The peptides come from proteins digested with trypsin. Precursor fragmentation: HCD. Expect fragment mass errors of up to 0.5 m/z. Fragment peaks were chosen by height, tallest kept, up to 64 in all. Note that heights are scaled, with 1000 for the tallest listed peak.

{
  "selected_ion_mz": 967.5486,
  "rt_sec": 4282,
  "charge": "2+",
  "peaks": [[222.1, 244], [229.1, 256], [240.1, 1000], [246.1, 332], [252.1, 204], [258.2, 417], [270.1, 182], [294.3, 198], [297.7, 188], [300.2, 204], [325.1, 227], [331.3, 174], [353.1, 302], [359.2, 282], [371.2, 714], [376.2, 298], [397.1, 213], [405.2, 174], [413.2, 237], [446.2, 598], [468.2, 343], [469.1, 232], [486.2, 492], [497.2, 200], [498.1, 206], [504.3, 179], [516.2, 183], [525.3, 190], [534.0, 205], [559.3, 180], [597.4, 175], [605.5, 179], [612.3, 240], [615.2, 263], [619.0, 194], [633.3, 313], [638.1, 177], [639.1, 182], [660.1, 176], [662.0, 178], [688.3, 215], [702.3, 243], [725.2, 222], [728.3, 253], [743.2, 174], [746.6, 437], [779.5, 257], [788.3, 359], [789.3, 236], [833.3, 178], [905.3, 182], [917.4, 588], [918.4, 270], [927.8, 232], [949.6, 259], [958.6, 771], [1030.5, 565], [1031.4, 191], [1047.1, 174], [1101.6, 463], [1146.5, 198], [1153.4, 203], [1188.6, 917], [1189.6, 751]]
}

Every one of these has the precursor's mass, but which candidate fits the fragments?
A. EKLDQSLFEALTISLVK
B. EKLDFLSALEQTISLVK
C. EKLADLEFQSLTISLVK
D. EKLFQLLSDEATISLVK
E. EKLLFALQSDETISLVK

Answer: B (EKLDFLSALEQTISLVK).

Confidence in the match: 0.99
Peak labels: 240.1 b2-H2O, 1188.6 y11, 958.6 p-H2O++, 1189.6 y11 isotope, 371.2 b3, 446.2 y4, 917.4 y8, 1030.5 y9, 486.2 b4, 1101.6 y10, 258.2 b2, 788.3 y7, 468.2 b4-H2O, 246.1 y2, 633.3 b5, 353.1 b3-H2O, 359.2 y3, 918.4 y8 isotope, 615.2 b5-H2O, 728.3 b6-H2O, 789.3 y7 isotope, 1146.5 b10, 1031.4 y9 isotope, 559.3 y5, 833.3 b7